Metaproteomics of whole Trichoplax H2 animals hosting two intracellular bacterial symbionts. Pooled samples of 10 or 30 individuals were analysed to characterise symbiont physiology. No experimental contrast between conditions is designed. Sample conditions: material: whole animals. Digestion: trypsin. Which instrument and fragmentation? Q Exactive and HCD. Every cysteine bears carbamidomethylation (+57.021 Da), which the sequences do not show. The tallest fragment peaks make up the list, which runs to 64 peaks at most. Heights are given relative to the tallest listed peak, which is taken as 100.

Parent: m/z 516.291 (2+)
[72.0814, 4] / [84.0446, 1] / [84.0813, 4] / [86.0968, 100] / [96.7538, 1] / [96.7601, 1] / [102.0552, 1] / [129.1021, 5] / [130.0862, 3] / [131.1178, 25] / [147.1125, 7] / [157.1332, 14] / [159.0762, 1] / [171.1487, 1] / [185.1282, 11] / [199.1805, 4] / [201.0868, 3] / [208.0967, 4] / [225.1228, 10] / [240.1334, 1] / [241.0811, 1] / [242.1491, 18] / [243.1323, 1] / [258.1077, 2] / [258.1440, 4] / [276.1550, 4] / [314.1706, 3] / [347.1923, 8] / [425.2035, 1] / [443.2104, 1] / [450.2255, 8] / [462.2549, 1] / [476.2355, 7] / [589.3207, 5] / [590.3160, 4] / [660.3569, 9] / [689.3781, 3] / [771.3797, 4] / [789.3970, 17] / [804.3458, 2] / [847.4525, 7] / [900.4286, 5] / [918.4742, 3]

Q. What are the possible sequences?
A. LASAVQESVK 0.99

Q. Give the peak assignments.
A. y1 147.1125, y4 462.2549, y5 590.3160, y6 689.3781, y8 847.4525, y9 918.4742, b2 185.1282, y1-18 129.1021, y1-17 130.0862, a2 157.1332, int(AS) 159.0762, int(SAV-18) 240.1334, int(QE) 258.1077, int(SAV) 258.1440, imm(V) 72.0814, imm(E-18) 84.0446, imm(K-17) 84.0813, imm(L/I) 86.0968, imm(E) 102.0552
Likely also present: LQEAIEAEK, charge 2, m/z 515.78; its peaks: b2 242.1491, y2 276.1550, y3 347.1923, y4 476.2355, y5 589.3207, y6 660.3569, y7 789.3970